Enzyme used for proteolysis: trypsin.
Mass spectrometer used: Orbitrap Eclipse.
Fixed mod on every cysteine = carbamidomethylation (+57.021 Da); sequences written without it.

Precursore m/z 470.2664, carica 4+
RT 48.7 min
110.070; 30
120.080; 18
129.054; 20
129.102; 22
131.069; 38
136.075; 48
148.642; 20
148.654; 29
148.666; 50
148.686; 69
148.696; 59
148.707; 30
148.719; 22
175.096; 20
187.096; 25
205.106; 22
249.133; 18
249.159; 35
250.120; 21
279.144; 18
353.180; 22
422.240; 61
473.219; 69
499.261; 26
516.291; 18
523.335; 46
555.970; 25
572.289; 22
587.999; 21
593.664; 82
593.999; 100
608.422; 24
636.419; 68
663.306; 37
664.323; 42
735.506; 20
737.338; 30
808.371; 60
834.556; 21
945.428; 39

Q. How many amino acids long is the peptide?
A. Length: 18 residues.

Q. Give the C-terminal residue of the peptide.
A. Lysine (K)

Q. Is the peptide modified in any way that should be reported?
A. No, there is none to report.

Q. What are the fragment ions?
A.
  737.338 y7
  808.371 y8 +A
  945.428 y9 +H
  473.219 y9^2
  572.289 y11^2 +VV
  555.970 y16^3
  593.664 y17^3 +L
  523.335 b5
  636.419 b6 +L
  834.556 b8 +VV
  129.102 y1-H2O
  608.422 a6
  110.070 immonium H
  593.999 y17^3 13C

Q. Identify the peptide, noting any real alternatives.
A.
1. VLRPGLVVVHAEDGTTSK | near certain

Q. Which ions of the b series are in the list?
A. b5, b6 and b8.

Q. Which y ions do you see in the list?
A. y7, y8, y9, y11, y16 and y17.